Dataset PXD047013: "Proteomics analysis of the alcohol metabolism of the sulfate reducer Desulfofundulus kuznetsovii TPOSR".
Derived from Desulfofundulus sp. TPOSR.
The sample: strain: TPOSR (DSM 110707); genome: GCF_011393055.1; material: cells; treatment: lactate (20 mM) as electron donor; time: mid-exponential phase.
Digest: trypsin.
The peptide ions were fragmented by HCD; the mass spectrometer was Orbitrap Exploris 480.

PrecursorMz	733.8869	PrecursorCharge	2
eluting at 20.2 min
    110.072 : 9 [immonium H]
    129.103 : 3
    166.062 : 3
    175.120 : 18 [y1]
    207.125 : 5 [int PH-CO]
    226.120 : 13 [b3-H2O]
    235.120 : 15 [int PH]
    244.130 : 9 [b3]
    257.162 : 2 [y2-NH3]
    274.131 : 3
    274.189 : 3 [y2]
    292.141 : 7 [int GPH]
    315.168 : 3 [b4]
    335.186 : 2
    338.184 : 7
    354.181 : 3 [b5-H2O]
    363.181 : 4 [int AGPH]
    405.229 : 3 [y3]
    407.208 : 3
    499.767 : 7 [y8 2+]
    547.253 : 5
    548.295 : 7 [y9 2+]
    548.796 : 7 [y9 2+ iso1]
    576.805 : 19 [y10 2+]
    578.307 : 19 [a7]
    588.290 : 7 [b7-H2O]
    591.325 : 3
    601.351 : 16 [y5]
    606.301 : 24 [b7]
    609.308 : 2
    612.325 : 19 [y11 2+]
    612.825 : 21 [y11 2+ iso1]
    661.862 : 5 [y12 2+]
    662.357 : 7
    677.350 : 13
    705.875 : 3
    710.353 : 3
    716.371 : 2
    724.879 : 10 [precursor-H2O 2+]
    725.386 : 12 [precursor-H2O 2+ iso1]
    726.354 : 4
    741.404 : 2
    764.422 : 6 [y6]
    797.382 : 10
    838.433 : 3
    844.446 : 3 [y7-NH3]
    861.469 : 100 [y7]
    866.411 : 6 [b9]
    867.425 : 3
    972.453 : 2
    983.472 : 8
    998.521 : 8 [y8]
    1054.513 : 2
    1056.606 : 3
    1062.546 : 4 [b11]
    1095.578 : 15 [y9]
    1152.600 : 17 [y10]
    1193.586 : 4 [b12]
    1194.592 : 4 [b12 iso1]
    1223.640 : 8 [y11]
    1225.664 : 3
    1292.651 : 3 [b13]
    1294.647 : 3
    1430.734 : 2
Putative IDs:
1. GSVAGPHPYPVMVR (99%)
Elemental formula: C66H103N19O17S
Mass error: +6.3 ppm
Share of listed intensity explained: 81%
Bonds covered: 11 of 13
Stretches of unproven order: G1-S2, P10-V11